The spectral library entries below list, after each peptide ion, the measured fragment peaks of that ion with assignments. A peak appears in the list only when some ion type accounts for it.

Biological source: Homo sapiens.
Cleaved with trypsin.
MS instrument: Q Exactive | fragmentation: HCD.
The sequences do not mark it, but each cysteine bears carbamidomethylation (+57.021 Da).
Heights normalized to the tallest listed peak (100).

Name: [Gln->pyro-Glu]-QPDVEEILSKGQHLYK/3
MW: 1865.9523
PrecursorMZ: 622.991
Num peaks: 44
102.055 10 imm E
110.071 25 imm H
129.102 57 y_1-H2O
130.086 13 y_1-NH3
136.075 15 imm Y
147.112 29 y_1
181.097 40 a_2
187.107 100 DV-CO internal
201.123 15 LS internal
209.092 99 b_2
215.103 12 DV internal
215.139 14 EI-CO internal
216.134 8 SK internal
229.118 8 VE internal
243.134 12 EI internal
259.092 35 EE internal
296.124 9 a_3
310.176 39 y_2
324.118 63 b_3
344.145 10 DVE internal
354.165 10 EEI-H2O internal
358.160 6 VEE internal
372.176 20 EEI internal
395.192 79 a_4
423.187 21 b_4
423.259 12 y_3
473.187 11 DVEE internal
480.766 25 y_8²⁺
537.308 33 y_9²⁺
552.229 9 b_5
560.318 12 y_4
593.849 32 y_10²⁺
649.367 15 y_11-H2O²⁺
658.370 33 y_11²⁺
713.886 43 y_12-H2O²⁺
722.892 97 y_12²⁺
745.398 47 y_6
772.426 15 y_13²⁺
821.429 7 y_14-NH3²⁺
829.938 27 y_14²⁺
873.492 24 y_7
960.524 61 y_8
1073.607 41 y_9
1186.690 8 y_10
How sure: 99%

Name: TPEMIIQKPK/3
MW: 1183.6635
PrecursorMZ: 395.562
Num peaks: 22
101.071 15 imm Q
102.055 23 imm E
129.102 97 y_1-H2O
130.086 27 y_1-NH3
147.113 41 y_1
171.113 10 a_2
199.108 36 b_2
226.155 38 y_2-H2O
242.150 21 y_4-NH3²⁺
244.165 100 y_2
328.150 22 b_3
358.142 40 PEM internal
361.878 19 y_9³⁺
372.259 24 y_3
459.190 23 b_4
471.227 25 PEMI internal
482.309 12 y_4-H2O
483.290 20 y_4-NH3
500.319 18 y_4
613.402 30 y_5
726.488 18 y_6
857.528 15 y_7
How sure: 99%

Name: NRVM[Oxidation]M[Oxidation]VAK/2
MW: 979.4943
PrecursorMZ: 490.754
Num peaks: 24
129.102 27 y_1-H2O
130.086 10 y_1-NH3
147.112 21 y_1
200.139 5 y_2-H2O
201.123 2 y_2-NH3
218.150 14 y_2
254.124 3 b_2-NH3
259.131 6 b_4²⁺
271.151 2 b_2
332.648 12 b_5²⁺
342.224 7 a_3
370.218 2 b_3
458.754 100 precursor-CH4SO²⁺
482.243 3 precursor-NH3²⁺
517.254 8 b_4
600.289 8 b_5-CH4SO
646.356 3 y_6-CH4SO
664.288 9 b_5
699.358 13 b_6-CH4SO
735.363 5 a_6
763.356 9 b_6
770.394 18 b_7-CH4SO
806.404 2 a_7
834.392 7 b_7
How sure: 99%

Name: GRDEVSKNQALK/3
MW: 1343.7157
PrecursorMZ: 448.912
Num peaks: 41
102.055 3 imm E
129.102 100 y_1-H2O
130.086 40 y_1-NH3
147.112 38 y_1
197.103 7 b_2-NH3
198.123 3 SK-H2O internal
214.129 3 b_2
216.134 8 SK internal
243.108 11 NQ internal
260.196 12 y_2
313.186 2 QAL internal
314.146 14 NQA internal
329.156 12 b_3
331.233 10 y_3
394.735 4 y_7²⁺
430.204 11 a_4
434.716 5 b_8-H2O²⁺
435.209 9 b_8-NH3²⁺
442.267 2 y_4-NH3
443.237 12 precursor-NH3³⁺
443.722 8 b_8²⁺
458.198 66 b_4
459.291 3 y_4
498.744 2 b_9-H2O²⁺
499.236 4 b_9-NH3²⁺
507.751 13 b_9²⁺
529.271 23 a_5
534.263 3 b_10-H2O²⁺
534.757 4 b_10-NH3²⁺
543.268 9 b_10²⁺
556.307 2 y_5-NH3
557.266 37 b_5
573.333 29 y_5
591.296 2 b_11-NH3²⁺
599.808 2 b_11²⁺
616.303 9 a_6
626.287 13 b_6-H2O
644.299 29 b_6
701.428 10 y_6
772.391 14 b_7
788.460 21 y_7
How sure: 99%

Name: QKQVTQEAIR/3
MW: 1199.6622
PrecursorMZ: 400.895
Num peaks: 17
101.071 24 a_1
102.055 32 imm E
120.081 48 b_2-H2O²⁺
158.092 12 y_1-NH3
175.119 100 y_1
240.134 13 b_2-NH3
257.161 12 b_2
270.192 37 y_2-H2O
288.203 19 y_2
342.212 66 y_3-NH3
359.239 47 y_3
368.191 17 b_3-NH3
467.260 12 b_4-NH3
488.282 62 y_4
599.313 44 y_5-NH3
616.340 45 y_5
717.387 17 y_6
How sure: 99%